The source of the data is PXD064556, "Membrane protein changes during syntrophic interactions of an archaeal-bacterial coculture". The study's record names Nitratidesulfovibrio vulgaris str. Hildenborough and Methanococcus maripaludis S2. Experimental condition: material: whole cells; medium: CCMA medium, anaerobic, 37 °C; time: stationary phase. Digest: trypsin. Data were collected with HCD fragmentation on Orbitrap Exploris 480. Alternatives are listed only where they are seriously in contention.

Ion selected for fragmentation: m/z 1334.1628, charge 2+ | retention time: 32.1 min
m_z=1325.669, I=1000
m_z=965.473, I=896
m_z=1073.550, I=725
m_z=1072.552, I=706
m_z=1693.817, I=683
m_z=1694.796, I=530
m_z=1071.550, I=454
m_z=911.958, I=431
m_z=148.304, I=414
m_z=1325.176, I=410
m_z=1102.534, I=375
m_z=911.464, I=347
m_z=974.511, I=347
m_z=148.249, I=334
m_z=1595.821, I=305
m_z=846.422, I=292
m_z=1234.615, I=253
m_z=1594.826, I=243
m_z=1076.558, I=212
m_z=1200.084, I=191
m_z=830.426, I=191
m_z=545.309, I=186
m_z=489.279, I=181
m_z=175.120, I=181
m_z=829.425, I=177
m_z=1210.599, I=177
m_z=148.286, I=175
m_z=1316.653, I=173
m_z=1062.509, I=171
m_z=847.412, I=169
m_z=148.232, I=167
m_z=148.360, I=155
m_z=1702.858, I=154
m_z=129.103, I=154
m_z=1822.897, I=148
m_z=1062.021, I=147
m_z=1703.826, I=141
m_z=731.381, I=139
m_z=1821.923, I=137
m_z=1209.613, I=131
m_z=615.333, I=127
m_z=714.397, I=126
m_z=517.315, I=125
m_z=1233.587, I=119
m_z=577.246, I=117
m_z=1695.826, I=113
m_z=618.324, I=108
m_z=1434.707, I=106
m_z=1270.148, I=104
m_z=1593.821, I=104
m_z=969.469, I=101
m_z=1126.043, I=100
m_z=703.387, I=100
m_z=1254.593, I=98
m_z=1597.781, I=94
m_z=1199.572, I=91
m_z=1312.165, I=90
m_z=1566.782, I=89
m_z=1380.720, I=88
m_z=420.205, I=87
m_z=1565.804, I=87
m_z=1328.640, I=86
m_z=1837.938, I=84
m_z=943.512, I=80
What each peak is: 175.120 y1; 489.279 y5; 517.315 a6; 545.309 b6; 618.324 y6; 731.381 b7; 846.422 b8; 847.412 y15^2; 911.464 y16^2; 911.958 y16^2 isotope; 965.473 y9; 974.511 b9; 1062.021 y18^2; 1071.550 b10; 1102.534 y10; 1126.043 y20^2; 1199.572 y21^2; 1200.084 y21^2 isotope; 1233.587 y11; 1234.615 b11; 1316.653 b12-NH3; 1325.176 prec-H2O^2; 1325.669 prec-NH3^2; 1565.804 b14; 1693.817 y15; 1702.858 b15; 1821.923 y16
Possible identities:
- LGVFGAWDKPYVTMHPSYEAATAR, 99%
PTMs: none; Elemental formula: C123H179N31O34S; Mass error: +6.0 ppm; Source protein: Isoleucine--tRNA ligase (ileS, Q72AR5); Organism: Nitratidesulfovibrio vulgaris